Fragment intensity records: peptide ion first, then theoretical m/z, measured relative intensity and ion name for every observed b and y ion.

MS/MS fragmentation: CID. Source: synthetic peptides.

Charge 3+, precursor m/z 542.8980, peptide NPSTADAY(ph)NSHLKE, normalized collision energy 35
195.123: 15 y3++
212.103: 12 b2
263.653: 8 y4++
276.155: 8 y2
299.135: 4 b3
364.190: 10 y6++
389.239: 12 y3
400.183: 2 b4
471.220: 4 b5
485.705: 44 y7++
521.224: 58 y8++
526.298: 17 y4
578.737: 100 y9++
586.247: 6 b6
613.330: 4 y5
614.256: 71 y10++
619.727: 4 b11++
657.284: 2 b7
664.780: 79 y11++
676.269: 8 b12++
708.296: 69 y12++
727.373: 4 y6
740.317: 17 b13++
756.822: 23 y13++
970.403: 4 y7
1041.440: 2 y8

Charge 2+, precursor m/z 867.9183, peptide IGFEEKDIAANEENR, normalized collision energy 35
289.162: 7 y2
318.181: 7 b3
402.186: 5 y7++
418.204: 10 y3
447.224: 15 b4
458.728: 3 y8++
466.740: 3 b8++
502.258: 2 b9++
516.241: 5 y9++
537.777: 2 b10++
547.247: 13 y4
576.266: 18 b5
580.289: 7 y10++
594.798: 3 b11++
644.810: 24 y11++
659.320: 2 b12++
661.290: 15 y5
704.361: 3 b6
709.331: 39 y12++
723.841: 3 b13++
732.327: 47 y6
780.862: 3 b14++
782.866: 85 y13++
803.364: 63 y7
811.376: 100 y14++
819.388: 3 b7
916.448: 14 y8
932.472: 69 b8
1031.475: 10 y9
1159.570: 98 y10
1188.589: 1 b11
1288.613: 54 y11
1317.632: 1 b12
1417.655: 14 y12
1564.724: 1 y13
1621.745: 1 y14